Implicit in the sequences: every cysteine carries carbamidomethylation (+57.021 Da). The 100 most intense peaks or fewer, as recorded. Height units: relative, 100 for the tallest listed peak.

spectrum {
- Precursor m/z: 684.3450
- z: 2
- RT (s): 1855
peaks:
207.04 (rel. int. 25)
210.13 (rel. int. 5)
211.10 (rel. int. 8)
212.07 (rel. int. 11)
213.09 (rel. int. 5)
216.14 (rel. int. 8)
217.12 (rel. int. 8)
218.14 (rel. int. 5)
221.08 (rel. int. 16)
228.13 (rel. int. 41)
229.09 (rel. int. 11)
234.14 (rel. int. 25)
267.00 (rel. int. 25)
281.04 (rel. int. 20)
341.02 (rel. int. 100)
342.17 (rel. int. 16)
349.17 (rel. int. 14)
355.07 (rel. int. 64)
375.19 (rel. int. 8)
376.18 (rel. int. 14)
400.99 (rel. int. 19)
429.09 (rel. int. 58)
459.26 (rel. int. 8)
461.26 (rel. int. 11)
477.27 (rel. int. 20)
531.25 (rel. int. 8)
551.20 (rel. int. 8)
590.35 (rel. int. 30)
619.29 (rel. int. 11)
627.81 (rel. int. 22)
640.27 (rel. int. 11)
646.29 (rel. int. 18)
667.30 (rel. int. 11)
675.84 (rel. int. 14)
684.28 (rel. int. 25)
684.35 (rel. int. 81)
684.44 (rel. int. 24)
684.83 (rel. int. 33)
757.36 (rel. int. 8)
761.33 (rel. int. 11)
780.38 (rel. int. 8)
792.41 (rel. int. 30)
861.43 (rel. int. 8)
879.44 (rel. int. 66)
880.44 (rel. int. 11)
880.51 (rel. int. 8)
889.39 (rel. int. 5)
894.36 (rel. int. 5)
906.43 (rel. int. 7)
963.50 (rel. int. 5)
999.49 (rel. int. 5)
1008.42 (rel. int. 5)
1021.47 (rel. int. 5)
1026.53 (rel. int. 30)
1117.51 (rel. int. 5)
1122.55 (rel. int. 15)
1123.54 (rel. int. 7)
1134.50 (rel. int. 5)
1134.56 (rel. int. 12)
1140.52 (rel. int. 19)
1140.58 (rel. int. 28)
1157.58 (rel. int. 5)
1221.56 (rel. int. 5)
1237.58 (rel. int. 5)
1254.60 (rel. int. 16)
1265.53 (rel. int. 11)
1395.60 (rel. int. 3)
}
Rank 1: INNFSSDIKDSK (prob. 0.99)
Modified residues: none | Elemental formula: C58H94N16O22 | Error: +1.9 ppm | Explained intensity: 36% | Backbone bonds with an ion: 10 of 11 | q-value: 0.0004 | Order taken from the database: S6-D7
Assigned peaks: 879.44 [y8], 228.13 [b2], 792.41 [y7], 590.35 [y5], 234.14 [y2], 627.81 [y11 2+], 477.27 [y4], 646.29 [b6-NH3], 342.17 [b3], 1254.60 [y11], 1122.55 [y10-H2O], 349.17 [y3], 675.84 [p-NH3 2+], 1134.56 [b10], 880.44 [y8 13C], 229.09 [int. NN], 619.29 [y11-NH3 2+], 217.12 [y2-NH3], 216.14 [y2-H2O], 459.26 [y4-H2O], 861.43 [y8-H2O], 1123.54 [y10-NH3], 210.13 [b2-H2O], 1117.51 [b10-NH3], 1221.56 [b11], 1237.58 [y11-NH3]

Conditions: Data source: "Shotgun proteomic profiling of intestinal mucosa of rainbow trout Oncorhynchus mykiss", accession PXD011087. Organism of origin: Oncorhynchus mykiss. Experimental condition: material: posterior intestinal mucosa; treatment: Yersinia ruckeri biotype 2 (A7959-11) bath exposure; time: 3 days post exposure; extract: FASP tryptic digest. The proteins underwent trypsin digestion. Note that the instrument was TripleTOF 5600.